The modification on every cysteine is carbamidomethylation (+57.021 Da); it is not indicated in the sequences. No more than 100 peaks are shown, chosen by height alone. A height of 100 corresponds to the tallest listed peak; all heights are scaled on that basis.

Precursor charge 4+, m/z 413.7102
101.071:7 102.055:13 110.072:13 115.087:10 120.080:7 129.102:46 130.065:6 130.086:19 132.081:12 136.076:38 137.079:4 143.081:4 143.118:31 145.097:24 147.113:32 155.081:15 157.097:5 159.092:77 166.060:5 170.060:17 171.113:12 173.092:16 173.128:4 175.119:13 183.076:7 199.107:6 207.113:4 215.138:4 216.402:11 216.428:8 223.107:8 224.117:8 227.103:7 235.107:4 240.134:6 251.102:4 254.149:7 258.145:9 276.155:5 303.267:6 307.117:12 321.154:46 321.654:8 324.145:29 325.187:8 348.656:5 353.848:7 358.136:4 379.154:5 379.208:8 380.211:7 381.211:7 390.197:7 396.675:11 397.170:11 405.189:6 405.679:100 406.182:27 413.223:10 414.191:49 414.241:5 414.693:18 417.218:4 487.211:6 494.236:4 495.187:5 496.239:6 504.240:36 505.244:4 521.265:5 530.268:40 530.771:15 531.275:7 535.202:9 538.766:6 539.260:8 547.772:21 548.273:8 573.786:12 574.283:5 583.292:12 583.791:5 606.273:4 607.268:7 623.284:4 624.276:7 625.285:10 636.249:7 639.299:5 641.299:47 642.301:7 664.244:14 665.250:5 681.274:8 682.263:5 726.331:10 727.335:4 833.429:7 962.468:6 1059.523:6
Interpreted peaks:
102.055: imm. E
129.102: y1-18
130.086: y1-17
136.076: imm. Y
137.079: imm. Y M+1
143.118: a2
147.113: y1
171.113: b2
254.149: b3-18
258.145: y2-18
276.155: y2
325.187: b4-18
353.848: y9^3
417.218: y7^2
521.265: y9-18^2
530.268: y9^2
530.771: y9^2 M+1
531.275: y9^2 M+2
573.786: y10^2
574.283: y10^2 M+1
833.429: y7
962.468: y8
1059.523: y9
Suggested sequence: AVTAYSPEDEKKGEK 0.99
Formula: C71H114N18O27
Calculated monoisotopic mass: 1650.8101 Da
Observed mass: 1650.812 Da

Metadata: The analysed material came from Homo sapiens. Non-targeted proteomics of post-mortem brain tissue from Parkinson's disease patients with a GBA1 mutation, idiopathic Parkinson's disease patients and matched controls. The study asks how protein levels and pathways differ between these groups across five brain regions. Proteolysis: trypsin. For these measurements the instrument was Q Exactive HF and fragmentation was done by HCD.